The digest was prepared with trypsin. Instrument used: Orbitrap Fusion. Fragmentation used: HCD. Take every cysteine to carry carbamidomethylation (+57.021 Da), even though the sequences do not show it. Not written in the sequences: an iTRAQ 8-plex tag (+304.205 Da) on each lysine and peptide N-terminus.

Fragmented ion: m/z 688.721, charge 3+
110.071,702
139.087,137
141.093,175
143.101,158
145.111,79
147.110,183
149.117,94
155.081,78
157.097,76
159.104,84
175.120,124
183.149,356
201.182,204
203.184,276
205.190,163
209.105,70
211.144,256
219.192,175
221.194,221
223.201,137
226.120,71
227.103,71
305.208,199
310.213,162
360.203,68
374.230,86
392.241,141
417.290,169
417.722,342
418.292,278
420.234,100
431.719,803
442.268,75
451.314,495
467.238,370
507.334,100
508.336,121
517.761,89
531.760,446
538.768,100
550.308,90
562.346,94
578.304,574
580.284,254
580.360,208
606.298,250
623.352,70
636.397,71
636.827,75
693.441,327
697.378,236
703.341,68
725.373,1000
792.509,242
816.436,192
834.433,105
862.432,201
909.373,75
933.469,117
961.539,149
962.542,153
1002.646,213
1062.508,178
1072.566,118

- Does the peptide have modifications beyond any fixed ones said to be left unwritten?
  Negative.

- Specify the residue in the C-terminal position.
  It is lysine (K).

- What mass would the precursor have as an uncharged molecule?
  2063.141 Da, from (m/z − 1.00728) × 3.

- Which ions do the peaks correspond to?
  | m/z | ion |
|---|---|
| 451.314 | y1 |
| 580.360 | y2 |
| 693.441 | y3 |
| 792.509 | y4 |
| 1002.646 | y6 |
| 392.241 | b1 |
| 578.304 | b3 |
| 725.373 | b4 |
| 862.432 | b5 |
| 431.719 | b5++ |
| 933.469 | b6 |
| 467.238 | b6++ |
| 1062.508 | b7 |
| 531.760 | b7++ |
| 580.284 | b8++ |
| 636.827 | b9++ |
| 562.346 | y2-H2O |
| 550.308 | a3 |
| 697.378 | a4 |
| 834.433 | a5 |
| 183.149 | int(PI-CO) |
| 211.144 | int(PI) |
| 227.103 | int(EP) |
| 310.213 | int(PIV) |
| 110.071 | imm(H) |

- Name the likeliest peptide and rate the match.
  SGEFHAEPIVIEK (secure, 99%)

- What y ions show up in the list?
  y1, y2, y3, y4 and y6.

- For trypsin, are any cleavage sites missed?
  None present.

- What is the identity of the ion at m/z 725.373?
  The peak at m/z 725.373 comes from b4, that is, the first 4 residues (SGEF), charge 1+.